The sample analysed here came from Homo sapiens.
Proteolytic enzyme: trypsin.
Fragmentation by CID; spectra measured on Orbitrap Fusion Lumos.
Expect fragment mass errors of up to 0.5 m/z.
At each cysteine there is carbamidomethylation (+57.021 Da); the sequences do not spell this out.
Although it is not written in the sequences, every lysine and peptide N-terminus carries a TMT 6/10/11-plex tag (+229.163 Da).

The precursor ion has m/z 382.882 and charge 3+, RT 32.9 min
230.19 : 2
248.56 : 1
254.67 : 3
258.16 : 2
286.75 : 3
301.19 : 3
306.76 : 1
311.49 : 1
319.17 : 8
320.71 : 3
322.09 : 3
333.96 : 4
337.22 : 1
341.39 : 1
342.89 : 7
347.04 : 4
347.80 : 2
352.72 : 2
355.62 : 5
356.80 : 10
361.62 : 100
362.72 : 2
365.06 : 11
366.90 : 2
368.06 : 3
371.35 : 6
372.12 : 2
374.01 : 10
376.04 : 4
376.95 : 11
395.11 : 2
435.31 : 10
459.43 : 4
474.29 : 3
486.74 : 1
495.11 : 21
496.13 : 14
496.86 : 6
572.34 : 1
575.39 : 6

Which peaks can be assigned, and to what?
precursor-H2O+++ (376.95), b4++ (356.80), y3 (435.31), b3 (575.39), y2 (322.09), y4++ (286.75), b2 (474.29)

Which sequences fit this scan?
#1 IMTHLM[+15.9949]R [99%]

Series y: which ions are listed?
y2, y3 and y4.